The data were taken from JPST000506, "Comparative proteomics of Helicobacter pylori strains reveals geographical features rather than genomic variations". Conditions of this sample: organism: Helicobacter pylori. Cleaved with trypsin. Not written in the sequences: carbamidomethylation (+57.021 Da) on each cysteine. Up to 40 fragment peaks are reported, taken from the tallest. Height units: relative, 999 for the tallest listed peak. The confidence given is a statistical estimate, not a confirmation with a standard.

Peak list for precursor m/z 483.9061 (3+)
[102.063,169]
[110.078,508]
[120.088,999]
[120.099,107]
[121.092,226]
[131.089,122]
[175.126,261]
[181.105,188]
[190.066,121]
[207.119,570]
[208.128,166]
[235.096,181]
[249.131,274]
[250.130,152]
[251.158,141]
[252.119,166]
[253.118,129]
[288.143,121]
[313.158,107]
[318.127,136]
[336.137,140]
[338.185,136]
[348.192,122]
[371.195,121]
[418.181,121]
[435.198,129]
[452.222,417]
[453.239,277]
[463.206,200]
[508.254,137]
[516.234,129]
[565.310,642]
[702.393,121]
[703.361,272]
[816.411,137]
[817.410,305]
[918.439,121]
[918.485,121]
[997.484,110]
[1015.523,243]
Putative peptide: ASFEPTN(+0.98)HINYR
Est. probability: 0.55
Observed mass: 1448.696 Da
Peaks accounted for:
y2: 338.185
y3: 452.222
y4: 565.310
y6: 817.410
y7: 918.439
y8++: 508.254
y3-NH3: 435.198
y8-H2O: 997.484